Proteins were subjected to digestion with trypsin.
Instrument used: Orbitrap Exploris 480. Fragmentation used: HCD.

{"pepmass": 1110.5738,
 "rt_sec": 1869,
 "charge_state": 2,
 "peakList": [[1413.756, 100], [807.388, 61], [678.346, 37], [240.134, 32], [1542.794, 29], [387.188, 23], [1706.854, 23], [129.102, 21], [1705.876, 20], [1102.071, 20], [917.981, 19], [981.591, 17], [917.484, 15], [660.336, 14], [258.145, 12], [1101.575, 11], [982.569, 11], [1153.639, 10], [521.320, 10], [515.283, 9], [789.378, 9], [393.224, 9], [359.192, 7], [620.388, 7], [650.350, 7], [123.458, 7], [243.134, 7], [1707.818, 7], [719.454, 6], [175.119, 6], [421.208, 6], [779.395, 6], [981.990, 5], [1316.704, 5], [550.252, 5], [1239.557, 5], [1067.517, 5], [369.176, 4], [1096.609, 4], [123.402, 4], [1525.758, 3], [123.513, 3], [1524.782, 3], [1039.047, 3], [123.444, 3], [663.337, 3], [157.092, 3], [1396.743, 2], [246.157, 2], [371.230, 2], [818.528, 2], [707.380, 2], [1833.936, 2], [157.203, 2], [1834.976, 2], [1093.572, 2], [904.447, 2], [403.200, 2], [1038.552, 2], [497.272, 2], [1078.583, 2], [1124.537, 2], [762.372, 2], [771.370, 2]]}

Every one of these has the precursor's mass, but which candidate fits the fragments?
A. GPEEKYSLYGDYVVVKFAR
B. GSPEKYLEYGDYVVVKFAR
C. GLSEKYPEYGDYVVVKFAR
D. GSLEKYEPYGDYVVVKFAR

D, sequence GSLEKYEPYGDYVVVKFAR.

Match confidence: 99%
Annotated peaks:
| m/z | ion |
|---|---|
| 175.119 | y1+ |
| 240.134 | b3-H2O+ |
| 243.134 | LE internal |
| 246.157 | y2+ |
| 258.145 | b3+ |
| 359.192 | a4+ |
| 369.176 | b4-H2O+ |
| 371.230 | LEK internal |
| 387.188 | b4+ |
| 393.224 | y3+ |
| 403.200 | EKY-H2O internal |
| 421.208 | EKY internal |
| 497.272 | b5-H2O+ |
| 515.283 | b5+ |
| 521.320 | y4+ |
| 550.252 | EKYE internal |
| 620.388 | y5+ |
| 650.350 | y11-NH3++ |
| 660.336 | b6-H2O+ |
| 678.346 | b6+ |
| 707.380 | y12++ |
| 719.454 | y6+ |
| 779.395 | a7+ |
| 789.378 | b7-H2O+ |
| 807.388 | b7+ |
| 818.528 | y7+ |
| 904.447 | b8+ |
| 917.484 | y15++ |
| 917.981 | y15++ isotope |
| 981.591 | y8+ |
| 1038.552 | y17++ |
| 1039.047 | y17++ isotope |
| 1067.517 | b9+ |
| 1096.609 | y9+ |
| 1101.575 | prec-H2O++ |
| 1102.071 | prec-NH3++ |
| 1124.537 | b10+ |
| 1153.639 | y10+ |
| 1239.557 | b11+ |
| 1316.704 | y11+ |
| 1396.743 | y12-NH3+ |
| 1413.756 | y12+ |
| 1524.782 | y13-H2O+ |
| 1525.758 | y13-NH3+ |
| 1542.794 | y13+ |
| 1705.876 | y14+ |
| 1833.936 | y15+ |